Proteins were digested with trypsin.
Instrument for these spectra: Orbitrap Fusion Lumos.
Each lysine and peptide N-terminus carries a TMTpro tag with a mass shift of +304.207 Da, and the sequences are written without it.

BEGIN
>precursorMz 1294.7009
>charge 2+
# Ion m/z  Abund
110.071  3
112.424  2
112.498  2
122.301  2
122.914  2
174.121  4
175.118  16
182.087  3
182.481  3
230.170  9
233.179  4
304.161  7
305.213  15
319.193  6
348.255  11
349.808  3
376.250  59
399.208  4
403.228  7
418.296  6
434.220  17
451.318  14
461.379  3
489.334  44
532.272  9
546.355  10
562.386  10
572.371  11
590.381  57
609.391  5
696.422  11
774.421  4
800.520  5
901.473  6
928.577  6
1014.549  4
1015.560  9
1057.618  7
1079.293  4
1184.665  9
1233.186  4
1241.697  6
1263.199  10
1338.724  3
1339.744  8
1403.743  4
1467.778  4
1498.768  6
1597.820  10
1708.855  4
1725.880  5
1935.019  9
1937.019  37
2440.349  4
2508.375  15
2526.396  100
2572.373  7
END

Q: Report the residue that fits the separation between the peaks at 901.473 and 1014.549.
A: Taking the difference yields 113.076, in agreement with leucine or isoleucine (L/I), residue mass 113.084.

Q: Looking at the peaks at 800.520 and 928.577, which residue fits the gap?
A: The peaks are 128.057 apart, matching glutamine (Q) with residue mass 128.059.

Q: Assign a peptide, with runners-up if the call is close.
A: ALTPLQEEM[+15.9949]AGLLQQIEVER
Estimated probability: 0.99

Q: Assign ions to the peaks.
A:
- 175.12: y1
- 304.16: y2
- 305.21: tag ion
- 348.26: a1
- 376.25: b1
- 403.23: y3
- 489.33: b2
- 532.27: y4
- 562.39: a3
- 572.37: b3-H2O
- 590.38: b3
- 800.52: b5
- 901.47: y7
- 928.58: b6
- 1014.55: y8
- 1057.62: b7
- 1184.67: y10
- 1467.78: y13-CH4SO
- 1935.02: y17-CH4SO

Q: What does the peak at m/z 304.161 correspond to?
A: m/z: 304.161 | Ion: y2 | Description: the last 2 residues (ER), charge 1+